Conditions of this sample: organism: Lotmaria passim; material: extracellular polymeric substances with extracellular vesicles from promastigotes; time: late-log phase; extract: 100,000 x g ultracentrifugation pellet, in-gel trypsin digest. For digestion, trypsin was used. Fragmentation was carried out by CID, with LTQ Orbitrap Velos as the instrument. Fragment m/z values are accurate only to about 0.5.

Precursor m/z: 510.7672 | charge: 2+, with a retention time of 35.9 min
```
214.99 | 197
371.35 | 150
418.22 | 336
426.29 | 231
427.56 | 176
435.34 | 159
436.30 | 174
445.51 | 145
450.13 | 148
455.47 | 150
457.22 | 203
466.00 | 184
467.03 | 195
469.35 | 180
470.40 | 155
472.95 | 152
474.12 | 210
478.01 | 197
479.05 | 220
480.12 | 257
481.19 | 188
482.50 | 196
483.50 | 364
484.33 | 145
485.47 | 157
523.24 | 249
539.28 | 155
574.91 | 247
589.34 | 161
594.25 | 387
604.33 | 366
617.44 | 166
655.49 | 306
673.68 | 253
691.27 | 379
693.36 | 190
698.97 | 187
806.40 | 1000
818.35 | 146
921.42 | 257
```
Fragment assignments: 806.40 is y8 | 691.27 is y7 | 604.33 is y6 | 418.22 is y4 | 921.42 is y9 | 214.99 is b2
Shortlist:
* VDDSSVTIGK, probability 0.98
Molecular formula: C42H73N11O18
Bonds covered: 5 of 9
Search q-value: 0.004
Stretches of unproven order: S5-V6, T7-K10